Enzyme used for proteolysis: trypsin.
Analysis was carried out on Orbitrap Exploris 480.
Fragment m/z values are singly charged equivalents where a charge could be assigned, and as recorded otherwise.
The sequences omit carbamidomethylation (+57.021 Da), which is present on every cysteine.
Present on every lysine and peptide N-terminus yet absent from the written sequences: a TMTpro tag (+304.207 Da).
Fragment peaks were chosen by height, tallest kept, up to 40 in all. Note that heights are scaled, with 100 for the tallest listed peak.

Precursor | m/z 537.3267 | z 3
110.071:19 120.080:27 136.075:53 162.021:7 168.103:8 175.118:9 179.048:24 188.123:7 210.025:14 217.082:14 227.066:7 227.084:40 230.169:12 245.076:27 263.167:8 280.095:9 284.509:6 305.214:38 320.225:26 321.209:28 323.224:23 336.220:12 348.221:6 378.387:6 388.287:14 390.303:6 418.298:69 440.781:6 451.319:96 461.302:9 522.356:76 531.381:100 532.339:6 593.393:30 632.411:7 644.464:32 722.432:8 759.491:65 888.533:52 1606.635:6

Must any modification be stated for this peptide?
No, nothing to report.

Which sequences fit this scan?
{"LLIDEEAAK": "99%"}

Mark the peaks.
y(1): 451.319
y(2): 522.356
y(3): 593.393
y(4): 722.432
b(1): 418.298
b(2): 531.381
b(3): 644.464
b(4): 759.491
b(5): 888.533
a(1): 390.303
DE-CO internal: 217.082
DE-H2O internal: 227.066
DE internal: 245.076
cleaved tag: 305.214

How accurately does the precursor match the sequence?
The computed m/z is 537.3267; the error is therefore -0.1 ppm.

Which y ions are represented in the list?
y1, y2, y3 and y4.

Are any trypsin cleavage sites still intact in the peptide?
No site was missed.

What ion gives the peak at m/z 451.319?
m/z 451.319: y(1), the last residue (K), charge 1+.